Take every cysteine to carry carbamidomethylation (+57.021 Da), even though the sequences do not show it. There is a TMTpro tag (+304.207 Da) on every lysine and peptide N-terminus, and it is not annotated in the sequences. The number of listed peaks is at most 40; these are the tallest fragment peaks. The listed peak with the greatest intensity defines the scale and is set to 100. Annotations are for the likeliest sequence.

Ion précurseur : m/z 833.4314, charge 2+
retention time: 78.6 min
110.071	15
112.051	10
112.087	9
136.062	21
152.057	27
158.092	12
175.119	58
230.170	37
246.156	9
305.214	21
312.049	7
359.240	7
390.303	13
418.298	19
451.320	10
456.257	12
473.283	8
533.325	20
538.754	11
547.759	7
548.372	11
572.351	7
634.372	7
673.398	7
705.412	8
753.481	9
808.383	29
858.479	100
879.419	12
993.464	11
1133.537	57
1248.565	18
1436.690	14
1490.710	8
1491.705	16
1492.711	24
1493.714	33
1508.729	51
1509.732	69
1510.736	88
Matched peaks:
mz,ion
175.119,y1
246.156,y2
359.240,y3
473.283,y4
572.351,y5
673.398,y6
858.479,y8
1133.537,y10
1248.565,y11
418.298,b1
533.325,b2
808.383,b4
879.419,b5
993.464,b6
158.092,y1-17
456.257,y4-17
390.303,a1
112.087,imm R-17
305.214,whole tag
Possible peptides:
1. LDCDANTVNLAR (near certain)
PTMs: only the fixed ones; Calculated mass: 1664.8477 Da; Mass error: +0.4 ppm; Intensity explained: 47%; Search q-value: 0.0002; Measured neutral mass: 1664.848 Da; Stretches of unproven order: C3-D4

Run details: Taxonomy: Homo sapiens. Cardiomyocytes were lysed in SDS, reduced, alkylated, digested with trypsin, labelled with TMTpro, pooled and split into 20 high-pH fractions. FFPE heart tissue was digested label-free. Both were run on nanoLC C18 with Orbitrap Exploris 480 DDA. Proteins were subjected to digestion with trypsin. Fragment spectra were generated by HCD and measured on Orbitrap Exploris 480.